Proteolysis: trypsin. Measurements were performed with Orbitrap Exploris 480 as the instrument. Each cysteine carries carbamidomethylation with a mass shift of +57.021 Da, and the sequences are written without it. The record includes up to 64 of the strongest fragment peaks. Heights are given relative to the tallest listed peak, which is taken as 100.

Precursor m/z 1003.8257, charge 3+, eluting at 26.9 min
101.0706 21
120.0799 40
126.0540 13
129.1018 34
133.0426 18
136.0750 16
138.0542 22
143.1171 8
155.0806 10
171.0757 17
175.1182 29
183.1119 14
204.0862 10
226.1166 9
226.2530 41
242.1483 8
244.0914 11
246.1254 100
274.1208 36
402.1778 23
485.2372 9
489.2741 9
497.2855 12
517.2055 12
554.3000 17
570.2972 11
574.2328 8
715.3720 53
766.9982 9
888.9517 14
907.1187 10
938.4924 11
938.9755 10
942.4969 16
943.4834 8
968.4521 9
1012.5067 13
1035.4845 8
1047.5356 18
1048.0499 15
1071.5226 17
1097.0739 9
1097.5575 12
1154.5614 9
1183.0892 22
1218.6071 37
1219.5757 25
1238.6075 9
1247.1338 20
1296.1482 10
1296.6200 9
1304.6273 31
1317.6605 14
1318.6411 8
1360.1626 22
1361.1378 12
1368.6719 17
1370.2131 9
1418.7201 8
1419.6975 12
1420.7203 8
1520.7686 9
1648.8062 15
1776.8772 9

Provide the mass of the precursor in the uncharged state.
The calculation (m/z − 1.00728) × 3 returns 3008.455 Da.

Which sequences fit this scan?
CLQDGAGDVAFVKETTVFENLPEKADR
Probability: 0.99

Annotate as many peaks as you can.
101.07  imm(Q)
120.08  imm(F)
133.04  a1
175.12  y1
242.15  int LQ
244.09  int QD
246.13  a2
274.12  b2
402.18  b3
489.27  y4
517.21  b4
574.23  b5
715.37  y6
888.95  y15++
938.49  y16++
942.50  y8
1047.54  y18++
1071.52  y9
1097.07  y19++
1183.09  y21++
1218.61  y10
1238.61  y23-NH3++
1247.13  y23++
1296.15  y24-NH3++
1304.63  y24++
1317.66  y11
1360.16  y25-NH3++
1368.67  y25++
1418.72  y12
1648.81  y14
1776.88  y15

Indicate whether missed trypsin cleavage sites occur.
Yes, 2: after K13 and K24.

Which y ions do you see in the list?
y1, y4, y6, y8, y9, y10, y11, y12, y14, y15, y16, y18, y19, y21, y23, y24 and y25.

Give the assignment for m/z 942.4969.
Peak at m/z 942.4969, assigned y8: the last 8 residues (NLPEKADR), charge 1+.